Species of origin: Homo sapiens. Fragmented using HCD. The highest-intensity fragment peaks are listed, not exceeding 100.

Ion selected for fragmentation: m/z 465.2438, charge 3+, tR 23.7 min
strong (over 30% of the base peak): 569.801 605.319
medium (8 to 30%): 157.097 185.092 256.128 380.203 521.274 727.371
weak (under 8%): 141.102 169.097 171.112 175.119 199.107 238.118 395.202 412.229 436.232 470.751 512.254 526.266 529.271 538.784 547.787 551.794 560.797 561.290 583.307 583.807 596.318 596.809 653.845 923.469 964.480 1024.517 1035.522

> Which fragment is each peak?
141.102 [int PA-CO] | 157.097 [a2] | 169.097 [int PA] | 171.112 [int PT-CO] | 175.119 [y1] | 185.092 [b2] | 199.107 [int PT] | 238.118 [b3-H2O] | 256.128 [b3] | 380.203 [y11^3+] | 412.229 [int PTGR] | 436.232 [y13^3+] | 470.751 [y9^2+] | 521.274 [y10^2+] | 529.271 [y5] | 560.797 [y11-H2O^2+] | 561.290 [y11-NH3^2+] | 569.801 [y11^2+] | 596.318 [y12-H2O^2+] | 596.809 [y12-NH3^2+] | 605.319 [y12^2+] | 653.845 [y13^2+] | 727.371 [y7] | 923.469 [y9-NH3] | 1024.517 [y10-NH3]

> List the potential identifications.
* SPAPTGRPTPGAER - 99%